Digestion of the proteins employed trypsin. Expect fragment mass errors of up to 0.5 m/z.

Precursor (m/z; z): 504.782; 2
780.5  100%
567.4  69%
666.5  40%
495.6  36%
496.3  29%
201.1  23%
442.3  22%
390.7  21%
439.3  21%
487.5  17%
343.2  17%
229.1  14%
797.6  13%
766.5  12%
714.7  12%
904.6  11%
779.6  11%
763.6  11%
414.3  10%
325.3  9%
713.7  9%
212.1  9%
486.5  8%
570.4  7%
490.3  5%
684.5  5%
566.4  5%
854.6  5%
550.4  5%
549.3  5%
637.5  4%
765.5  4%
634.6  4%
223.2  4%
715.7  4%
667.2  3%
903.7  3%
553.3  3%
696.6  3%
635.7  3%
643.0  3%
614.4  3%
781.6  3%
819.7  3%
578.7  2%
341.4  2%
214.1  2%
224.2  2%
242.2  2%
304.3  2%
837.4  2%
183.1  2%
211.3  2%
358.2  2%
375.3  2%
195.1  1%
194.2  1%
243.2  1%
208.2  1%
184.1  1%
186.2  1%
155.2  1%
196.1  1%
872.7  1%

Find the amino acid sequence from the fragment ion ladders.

Precursor record: m/z 504.782 | charge 2+ | neutral mass 1007.549 Da.

The y-ion series, read from the C-terminus, with a start of 19.018 (water plus a proton):
y ion 155.2: +136.2 = unidentified residues
y ion 212.1: +56.9 = G
y ion 325.3: +113.2 = L/I
y ion 439.3: +114.0 = N
y ion 567.4: +128.1 = K/Q
y ion 666.5: +99.1 = V
y ion 780.5: +114.0 = N
Taking the last y ion from MH+ leaves 228.1 = perhaps D + L/I, or E + V, or M + P, or N + N (order unknown)

b ladder, starting at 1.007 for a proton, read from the N-terminus:
b2 229.1: +228.1 = perhaps D + L/I, or E + V, or M + P, or N + N (order unknown)
b3 343.2: +114.1 = N
b4 442.3: +99.1 = V
b5 570.4: +128.1 = K/Q
b6 684.5: +114.1 = N
b8 854.6: +170.1 = perhaps A + V, or G + L/I (order unknown)
The gap from the last b ion to the whole peptide (MH+, less water) is 135.9, which corresponds to unidentified residues

These singly charged ions give only part of the sequence: <228.1>NV(K/Q)NLG<136.2>. L = Leu or Ile.

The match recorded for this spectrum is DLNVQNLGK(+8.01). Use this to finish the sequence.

DL accounts for the 228.1 gap (calc. 228.111).
K(+8.01) accounts for the 136.2 gap (calc. 136.109).
The peptide's calculated mass is 1007.549 Da.

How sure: firm, 99%
Fragment matches: 155.2 is y1 | 212.1 is y2 | 325.3 is y3 | 439.3 is y4 | 567.4 is y5 | 666.5 is y6 | 780.5 is y7 | 390.7 is y7++ | 229.1 is b2 | 343.2 is b3 | 442.3 is b4 | 570.4 is b5 | 684.5 is b6 | 854.6 is b8 | 194.2 is y2-H2O | 549.3 is y5-H2O | 550.4 is y5-NH3 | 553.3 is b5-NH3 | 837.4 is b8-NH3 | 201.1 is a2 | 414.3 is a4 | 495.6 is precursor-H2O++ | 781.6 is y7 M+1